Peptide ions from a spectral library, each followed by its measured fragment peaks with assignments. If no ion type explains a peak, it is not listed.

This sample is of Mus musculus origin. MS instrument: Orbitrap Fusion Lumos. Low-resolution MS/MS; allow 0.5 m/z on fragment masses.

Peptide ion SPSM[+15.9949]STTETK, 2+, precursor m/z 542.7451
129.05|58% [y1-H2O]
147.15|61% [y1]
157.01|79% [a2]
185.03|36% [b2]
244.15|100% [a3]
248.16|58% [y2]
419.21|29% [b4]
450.95|34% [y8^2]
460.26|22% [y4-H2O]
478.20|42% [y4]
499.46|65% [y9^2]
666.27|26% [y6]
813.31|20% [y7]
837.35|33% [b8]
900.38|40% [y8]
901.39|22% [y8 13C]
Est. probability: 0.99